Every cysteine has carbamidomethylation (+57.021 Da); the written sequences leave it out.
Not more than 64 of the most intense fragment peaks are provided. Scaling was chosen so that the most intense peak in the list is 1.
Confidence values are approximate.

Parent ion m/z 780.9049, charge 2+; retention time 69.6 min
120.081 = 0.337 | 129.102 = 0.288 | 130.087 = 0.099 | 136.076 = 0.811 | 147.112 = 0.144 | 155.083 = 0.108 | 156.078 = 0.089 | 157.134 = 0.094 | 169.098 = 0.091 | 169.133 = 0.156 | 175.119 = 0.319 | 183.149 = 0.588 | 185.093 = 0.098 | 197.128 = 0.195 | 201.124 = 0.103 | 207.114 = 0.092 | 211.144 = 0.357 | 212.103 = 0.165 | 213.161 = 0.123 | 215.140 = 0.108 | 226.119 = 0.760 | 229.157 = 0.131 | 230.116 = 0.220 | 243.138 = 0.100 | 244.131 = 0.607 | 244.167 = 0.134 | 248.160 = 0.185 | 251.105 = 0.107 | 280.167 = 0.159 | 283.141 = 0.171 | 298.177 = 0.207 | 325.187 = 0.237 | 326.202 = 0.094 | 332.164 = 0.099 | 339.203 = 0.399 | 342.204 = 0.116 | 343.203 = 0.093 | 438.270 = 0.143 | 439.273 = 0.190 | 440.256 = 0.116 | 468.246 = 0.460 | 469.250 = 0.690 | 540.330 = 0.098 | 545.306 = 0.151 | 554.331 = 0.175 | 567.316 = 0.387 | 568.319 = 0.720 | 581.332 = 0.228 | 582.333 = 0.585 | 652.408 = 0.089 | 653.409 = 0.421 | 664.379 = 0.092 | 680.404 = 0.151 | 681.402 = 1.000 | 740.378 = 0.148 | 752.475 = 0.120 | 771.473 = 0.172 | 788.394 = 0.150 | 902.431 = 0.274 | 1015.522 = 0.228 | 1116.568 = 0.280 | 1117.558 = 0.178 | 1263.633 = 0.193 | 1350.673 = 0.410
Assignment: PLSFTLNQDEAVAR
ID confidence: 0.99
Modifications: none
Formula: C68H109N19O23
Calculated mass: 1559.7944 Da
Precursor error: +0.6 ppm
Matched intensity: 23%
Cleavages seen: 8 of 13
Residues the ladder does not order: P1-L2, Q8-D9, E10-A13
Assigned peaks:
y_1 +R: 175.119
y_5: 545.306
y_7 +QD: 788.394
y_8 +N: 902.431
y_9 +L: 1015.522
y_10 +T: 1116.568
y_11 +F: 1263.633
y_12 +S: 1350.673
b_2 +PL: 211.144
b_3 +S: 298.177
b_3-18: 280.167
a_2: 183.149
immonium F: 120.081

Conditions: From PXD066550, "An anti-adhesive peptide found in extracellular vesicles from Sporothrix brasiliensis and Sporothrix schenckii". Sample source (organism): Sporothrix sp. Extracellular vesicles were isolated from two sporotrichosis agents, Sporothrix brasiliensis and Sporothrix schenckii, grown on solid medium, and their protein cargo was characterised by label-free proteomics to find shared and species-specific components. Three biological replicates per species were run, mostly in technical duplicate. For digestion, trypsin was used. MS/MS on Orbitrap Exploris 480, fragmentation by HCD.